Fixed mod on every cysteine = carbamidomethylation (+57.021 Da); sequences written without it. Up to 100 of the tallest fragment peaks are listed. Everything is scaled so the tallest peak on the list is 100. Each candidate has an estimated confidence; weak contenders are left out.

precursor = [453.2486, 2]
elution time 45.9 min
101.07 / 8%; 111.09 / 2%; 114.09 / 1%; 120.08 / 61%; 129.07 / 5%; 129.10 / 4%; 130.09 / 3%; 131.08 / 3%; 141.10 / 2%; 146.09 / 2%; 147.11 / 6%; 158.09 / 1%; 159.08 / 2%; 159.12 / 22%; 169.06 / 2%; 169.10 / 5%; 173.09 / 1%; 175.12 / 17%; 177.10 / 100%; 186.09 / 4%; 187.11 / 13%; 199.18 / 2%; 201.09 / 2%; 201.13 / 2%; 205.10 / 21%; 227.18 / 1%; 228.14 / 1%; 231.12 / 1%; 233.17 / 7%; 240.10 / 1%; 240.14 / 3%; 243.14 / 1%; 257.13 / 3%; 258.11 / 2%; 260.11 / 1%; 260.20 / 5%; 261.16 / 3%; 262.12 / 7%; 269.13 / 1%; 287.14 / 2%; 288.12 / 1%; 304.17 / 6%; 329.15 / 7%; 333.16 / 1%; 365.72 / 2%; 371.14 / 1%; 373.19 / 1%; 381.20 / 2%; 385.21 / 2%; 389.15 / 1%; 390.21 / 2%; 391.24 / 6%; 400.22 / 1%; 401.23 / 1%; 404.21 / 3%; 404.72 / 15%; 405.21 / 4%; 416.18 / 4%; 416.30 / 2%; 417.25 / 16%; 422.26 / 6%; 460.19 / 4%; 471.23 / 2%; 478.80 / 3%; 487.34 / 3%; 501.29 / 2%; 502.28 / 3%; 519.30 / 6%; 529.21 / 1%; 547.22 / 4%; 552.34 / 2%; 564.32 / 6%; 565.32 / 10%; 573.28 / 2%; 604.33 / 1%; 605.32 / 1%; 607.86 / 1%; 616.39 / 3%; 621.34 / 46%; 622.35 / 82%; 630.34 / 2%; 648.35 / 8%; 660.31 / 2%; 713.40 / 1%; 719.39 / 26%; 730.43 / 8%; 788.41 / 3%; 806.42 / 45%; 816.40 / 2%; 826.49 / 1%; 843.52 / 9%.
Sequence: VSAEQMLK
ID confidence: 99%
Monoisotopic mass: 904.4688 Da | Error: +15.3 ppm | Intensity explained: 27% | Cleavages seen: 7 of 7 | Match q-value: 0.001 | Peptide ends: one end was not made by the enzyme | Order not shown by the fragments: none
Fragment annotation: y1 = 147.11 | y2 = 260.20 | y3 = 391.24 | y4 = 519.30 | y5 = 648.35 | y6 = 719.39 | y7 = 806.42 | b2 = 187.11 | y1-H2O = 129.10 | y1-NH3 = 130.09 | y4-H2O = 501.29 | y4-NH3 = 502.28 | y5-H2O = 630.34 | y7-H2O = 788.41 | b2-H2O = 169.10 | b3-H2O = 240.14 | a2 = 159.12 | int SAE = 288.12 | int AEQ = 329.15 | int EQM-H2O = 371.14 | int QML = 373.19 | int EQM = 389.15 | int SAEQ = 416.18 | int AEQM = 460.19 | immonium Q = 101.07

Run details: The sample: material: bacterial cells; medium: meat simulation medium; time: exponential growth phase. Digestion of the proteins employed trypsin. The spectra come from Q Exactive HF-X, and fragmentation was by HCD.